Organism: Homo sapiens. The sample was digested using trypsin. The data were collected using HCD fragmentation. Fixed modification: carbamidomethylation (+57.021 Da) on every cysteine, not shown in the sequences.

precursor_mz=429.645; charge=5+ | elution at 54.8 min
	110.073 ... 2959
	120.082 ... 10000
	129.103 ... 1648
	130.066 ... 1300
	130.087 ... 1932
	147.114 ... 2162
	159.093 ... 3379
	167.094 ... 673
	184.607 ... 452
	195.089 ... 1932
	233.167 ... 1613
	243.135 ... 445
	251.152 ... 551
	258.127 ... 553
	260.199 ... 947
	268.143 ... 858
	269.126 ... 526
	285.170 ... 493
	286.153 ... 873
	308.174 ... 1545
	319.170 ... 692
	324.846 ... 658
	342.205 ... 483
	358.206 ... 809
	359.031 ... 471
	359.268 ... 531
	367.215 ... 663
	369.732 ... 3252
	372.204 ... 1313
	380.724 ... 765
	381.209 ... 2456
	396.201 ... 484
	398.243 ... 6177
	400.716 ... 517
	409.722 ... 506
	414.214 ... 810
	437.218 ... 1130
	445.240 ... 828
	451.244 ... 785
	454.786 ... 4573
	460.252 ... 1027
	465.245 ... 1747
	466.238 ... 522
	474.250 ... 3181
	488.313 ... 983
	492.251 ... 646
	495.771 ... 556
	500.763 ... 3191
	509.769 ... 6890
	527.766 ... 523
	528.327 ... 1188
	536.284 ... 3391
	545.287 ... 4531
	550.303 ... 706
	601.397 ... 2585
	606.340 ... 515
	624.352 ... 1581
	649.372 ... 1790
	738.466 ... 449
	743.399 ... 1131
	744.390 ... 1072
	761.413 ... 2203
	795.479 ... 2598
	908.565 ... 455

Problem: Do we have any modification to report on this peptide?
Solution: No.

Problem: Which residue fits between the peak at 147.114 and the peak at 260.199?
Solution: Gap: 113.085 | Match: leucine or isoleucine (L/I) | Residue mass: 113.084

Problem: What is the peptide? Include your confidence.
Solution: ERQPLHWAAFLGHLEVLK 99%

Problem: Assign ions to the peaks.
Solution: 110.073 is H immonium | 120.082 is F immonium | 129.103 is y1-H2O | 130.087 is y1-NH3 | 147.114 is y1 | 159.093 is W immonium | 167.094 is GH-CO internal | 195.089 is GH internal | 243.135 is LE internal | 251.152 is LH internal | 258.127 is WA internal | 260.199 is y2 | 268.143 is b2-H2O | 269.126 is b2-NH3 | 285.170 is RQ internal | 286.153 is b2 | 308.174 is LGH internal | 342.205 is LEV internal | 359.268 is y3 | 369.732 is y6^2 | 372.204 is b6-H2O^2 | 381.209 is b6^2 | 396.201 is b3-H2O | 398.243 is y7^2 | 414.214 is b3 | 437.218 is GHLE internal | 454.786 is y8^2 | 465.245 is b7-H2O^2 | 474.250 is b7^2 | 488.313 is y4 | 500.763 is b8-H2O^2 | 509.769 is b8^2 | 536.284 is b9-H2O^2 | 545.287 is b9^2 | 601.397 is y5 | 606.340 is b5-H2O | 624.352 is b5 | 743.399 is b6-H2O | 744.390 is b6-NH3 | 761.413 is b6 | 795.479 is y7 | 908.565 is y8

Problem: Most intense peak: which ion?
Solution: Assignment for m/z 120.082: F immonium, i.e. the immonium ion of phenylalanine.

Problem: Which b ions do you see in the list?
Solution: b2, b3, b5, b6, b7, b8 and b9.